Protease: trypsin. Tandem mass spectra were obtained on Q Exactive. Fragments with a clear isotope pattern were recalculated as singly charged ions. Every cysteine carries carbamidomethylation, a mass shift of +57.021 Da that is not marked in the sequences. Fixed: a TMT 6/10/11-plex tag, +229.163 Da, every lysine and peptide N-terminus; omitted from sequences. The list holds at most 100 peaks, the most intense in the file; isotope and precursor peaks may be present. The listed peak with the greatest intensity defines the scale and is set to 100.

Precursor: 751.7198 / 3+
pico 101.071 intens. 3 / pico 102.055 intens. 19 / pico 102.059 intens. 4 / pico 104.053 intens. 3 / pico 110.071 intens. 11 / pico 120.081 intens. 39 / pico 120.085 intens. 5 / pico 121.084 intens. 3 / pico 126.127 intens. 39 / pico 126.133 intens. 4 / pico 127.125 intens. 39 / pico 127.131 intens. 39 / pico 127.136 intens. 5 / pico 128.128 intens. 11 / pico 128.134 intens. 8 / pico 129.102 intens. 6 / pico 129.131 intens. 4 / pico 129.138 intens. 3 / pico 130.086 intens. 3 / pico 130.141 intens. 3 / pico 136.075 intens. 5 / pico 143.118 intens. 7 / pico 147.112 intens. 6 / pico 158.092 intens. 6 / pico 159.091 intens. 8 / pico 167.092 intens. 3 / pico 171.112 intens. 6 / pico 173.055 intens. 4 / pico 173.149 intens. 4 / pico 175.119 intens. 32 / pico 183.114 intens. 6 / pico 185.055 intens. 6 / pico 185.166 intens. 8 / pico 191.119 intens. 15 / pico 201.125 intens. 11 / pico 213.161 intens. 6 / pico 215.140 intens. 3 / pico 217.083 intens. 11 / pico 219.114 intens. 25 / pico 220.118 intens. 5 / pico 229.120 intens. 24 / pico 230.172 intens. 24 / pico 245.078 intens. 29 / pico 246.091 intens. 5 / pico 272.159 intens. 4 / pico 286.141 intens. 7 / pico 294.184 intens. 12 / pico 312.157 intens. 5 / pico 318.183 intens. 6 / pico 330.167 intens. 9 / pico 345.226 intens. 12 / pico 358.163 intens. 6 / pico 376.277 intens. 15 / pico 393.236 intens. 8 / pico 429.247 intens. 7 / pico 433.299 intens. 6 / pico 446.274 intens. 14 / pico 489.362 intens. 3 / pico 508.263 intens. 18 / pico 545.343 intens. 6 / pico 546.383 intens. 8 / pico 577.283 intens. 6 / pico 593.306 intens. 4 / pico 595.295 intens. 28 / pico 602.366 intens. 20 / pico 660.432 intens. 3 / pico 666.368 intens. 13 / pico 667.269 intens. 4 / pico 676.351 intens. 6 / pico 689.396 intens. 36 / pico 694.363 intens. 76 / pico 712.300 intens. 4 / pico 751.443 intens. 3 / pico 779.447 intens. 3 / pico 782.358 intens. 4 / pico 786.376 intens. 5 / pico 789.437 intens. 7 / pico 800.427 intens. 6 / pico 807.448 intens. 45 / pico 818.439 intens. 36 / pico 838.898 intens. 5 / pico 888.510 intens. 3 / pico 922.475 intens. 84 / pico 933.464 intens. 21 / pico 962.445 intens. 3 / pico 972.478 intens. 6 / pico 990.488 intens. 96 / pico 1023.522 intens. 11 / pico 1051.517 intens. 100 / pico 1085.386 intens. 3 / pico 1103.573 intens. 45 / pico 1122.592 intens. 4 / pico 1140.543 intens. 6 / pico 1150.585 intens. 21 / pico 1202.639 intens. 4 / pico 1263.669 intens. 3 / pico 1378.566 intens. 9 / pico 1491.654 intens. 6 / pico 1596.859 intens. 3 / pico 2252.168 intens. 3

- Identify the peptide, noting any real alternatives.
  YDSVLDEVLGDESGVTGIR
ID confidence: 0.99

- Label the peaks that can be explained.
  y1 = 175.119, y3 = 345.226, y4 = 446.274, y5 = 545.343, y6 = 602.366, y7 = 689.396, y8 = 818.439, y9 = 933.464, y10 = 990.488, y11 = 1103.573, y12 = 1202.639, b1 = 393.236, b2 = 508.263, b3 = 595.295, b4 = 694.363, b5 = 807.448, b6 = 922.475, b7 = 1051.517, b8 = 1150.585, b9 = 1263.669, y1-NH3 = 158.092, y4-NH3 = 429.247, y8-H2O = 800.427, y10-H2O = 972.478, y12-NH3++ = 593.306, b3-H2O = 577.283, b4-H2O = 676.351, b5-H2O = 789.437, a4 = 666.368, a5 = 779.447, a7 = 1023.522, a8 = 1122.592, int. LG-CO = 143.118, int. LG = 171.112, int. GD = 173.055, int. VT-H2O = 183.114, int. VL-CO = 185.166, int. VT = 201.125, int. VL = 213.161, int. ES = 217.083, int. LD = 229.120, int. DE = 245.078, int. TGI = 272.159, int. LGD = 286.141, int. LDE = 358.163, E immonium = 102.055, Y immonium = 136.075, tag ion = 230.172, tag reporter = 126.127, tag reporter = 126.133, tag reporter = 127.125, tag reporter = 127.131, tag reporter = 127.136, tag reporter = 128.128, tag reporter = 128.134, tag reporter = 129.131, tag reporter = 129.138, tag reporter = 130.141

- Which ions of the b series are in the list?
  b1, b2, b3, b4, b5, b6, b7, b8 and b9.